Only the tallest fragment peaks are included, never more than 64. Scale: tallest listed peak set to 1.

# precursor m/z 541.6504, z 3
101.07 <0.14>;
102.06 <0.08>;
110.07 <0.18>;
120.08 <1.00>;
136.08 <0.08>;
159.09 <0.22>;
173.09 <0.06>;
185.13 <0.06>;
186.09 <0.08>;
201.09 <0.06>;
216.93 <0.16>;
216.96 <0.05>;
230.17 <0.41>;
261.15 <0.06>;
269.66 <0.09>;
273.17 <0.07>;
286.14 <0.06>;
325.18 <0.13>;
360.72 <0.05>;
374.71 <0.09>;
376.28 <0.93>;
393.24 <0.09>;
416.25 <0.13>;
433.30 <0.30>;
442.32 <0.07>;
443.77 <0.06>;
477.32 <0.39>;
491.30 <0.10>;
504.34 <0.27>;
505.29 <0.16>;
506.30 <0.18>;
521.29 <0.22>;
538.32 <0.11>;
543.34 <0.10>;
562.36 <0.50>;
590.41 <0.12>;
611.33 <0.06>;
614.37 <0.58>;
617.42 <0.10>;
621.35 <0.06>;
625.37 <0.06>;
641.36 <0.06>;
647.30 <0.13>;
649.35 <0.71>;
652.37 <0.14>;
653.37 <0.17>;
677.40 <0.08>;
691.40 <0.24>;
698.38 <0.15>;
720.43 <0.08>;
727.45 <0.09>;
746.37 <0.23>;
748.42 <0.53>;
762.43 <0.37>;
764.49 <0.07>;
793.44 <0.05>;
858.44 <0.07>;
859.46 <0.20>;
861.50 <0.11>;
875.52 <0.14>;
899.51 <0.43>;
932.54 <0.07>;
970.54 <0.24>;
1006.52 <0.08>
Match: [TMT6plex]-YQQVLAEWK[TMT6plex], probability 0.99
PTMs: a TMT 6/10/11-plex tag on the N-terminus and a TMT 6/10/11-plex tag on K9; Calculated monoisotopic mass: 1621.9234 Da; Matched intensity: 42%; Bonds covered: 8 of 8; Protein match: Small G protein signaling modulator 2 (Sgsm2, A0A0U1RS33); Observed mass: 1621.929 Da
Fragment matches:
101.07 <0.14> (immonium Q);
102.06 <0.08> (immonium E);
110.07 <0.18> (unknown);
120.08 <1.00> (unknown);
136.08 <0.08> (immonium Y);
159.09 <0.22> (immonium W);
173.09 <0.06> (unknown);
185.13 <0.06> (unknown);
186.09 <0.08> (unknown);
201.09 <0.06> (unknown);
216.93 <0.16> (unknown);
216.96 <0.05> (unknown);
230.17 <0.41> (intact tag);
261.15 <0.06> (unknown);
269.66 <0.09> (unknown);
273.17 <0.07> (y2-NH3++);
286.14 <0.06> (unknown);
325.18 <0.13> (unknown);
360.72 <0.05> (unknown);
374.71 <0.09> (unknown);
376.28 <0.93> (y1+);
393.24 <0.09> (b1+);
416.25 <0.13> (unknown);
433.30 <0.30> (unknown);
442.32 <0.07> (unknown);
443.77 <0.06> (unknown);
477.32 <0.39> (unknown);
491.30 <0.10> (unknown);
504.34 <0.27> (unknown);
505.29 <0.16> (unknown);
506.30 <0.18> (unknown);
521.29 <0.22> (b2+);
538.32 <0.11> (unknown);
543.34 <0.10> (unknown);
562.36 <0.50> (y2+);
590.41 <0.12> (unknown);
611.33 <0.06> (unknown);
614.37 <0.58> (unknown);
617.42 <0.10> (unknown);
621.35 <0.06> (a3+);
625.37 <0.06> (unknown);
641.36 <0.06> (unknown);
647.30 <0.13> (unknown);
649.35 <0.71> (b3+);
652.37 <0.14> (unknown);
653.37 <0.17> (unknown);
677.40 <0.08> (unknown);
691.40 <0.24> (y3+);
698.38 <0.15> (unknown);
720.43 <0.08> (a4+);
727.45 <0.09> (unknown);
746.37 <0.23> (unknown);
748.42 <0.53> (b4+);
762.43 <0.37> (y4+);
764.49 <0.07> (unknown);
793.44 <0.05> (unknown);
858.44 <0.07> (unknown);
859.46 <0.20> (unknown);
861.50 <0.11> (b5+);
875.52 <0.14> (y5+);
899.51 <0.43> (unknown);
932.54 <0.07> (b6+);
970.54 <0.24> (unknown);
1006.52 <0.08> (unknown)

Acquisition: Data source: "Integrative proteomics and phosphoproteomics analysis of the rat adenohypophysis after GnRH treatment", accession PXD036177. Species of origin: Rattus norvegicus. Adenohypophysis lysed in 8 M urea, reduced, alkylated, trypsin digested, TMT labelled, high-pH reverse-phase fractionated, IMAC phosphopeptide enrichment; EASY-nLC 1200 nanoLC coupled to Q Exactive HF-X, DDA, MaxQuant. Experimental condition: material: adenohypophysis; multiplexed conditions: negative control and GnRH (gonadorelin) treated. Peptides were generated by digestion with trypsin. Fragmentation method: HCD.